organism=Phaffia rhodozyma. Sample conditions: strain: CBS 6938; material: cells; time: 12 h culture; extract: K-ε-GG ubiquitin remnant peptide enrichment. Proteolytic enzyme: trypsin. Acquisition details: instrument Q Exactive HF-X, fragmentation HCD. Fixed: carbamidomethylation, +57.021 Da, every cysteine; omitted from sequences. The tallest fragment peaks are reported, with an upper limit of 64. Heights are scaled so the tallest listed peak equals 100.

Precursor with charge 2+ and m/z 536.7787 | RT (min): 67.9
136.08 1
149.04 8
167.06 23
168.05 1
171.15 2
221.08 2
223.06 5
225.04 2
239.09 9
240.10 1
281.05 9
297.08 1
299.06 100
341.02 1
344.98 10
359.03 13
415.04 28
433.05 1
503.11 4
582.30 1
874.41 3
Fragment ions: {"582.30": "y(4)", "874.41": "y(6)", "171.15": "a(2)", "136.08": "imm Y"}
Candidates, best first: {"VVYEYMLR": "high"}
PTMs: none; Molecular formula: C50H77N11O13S; Theoretical neutral mass: 1071.5423 Da; Share of listed intensity explained: 3%; Taxon: Phaffia rhodozyma; Precursor neutral mass: 1071.543 Da; Order taken from the database: Y3-E4, Y5-R8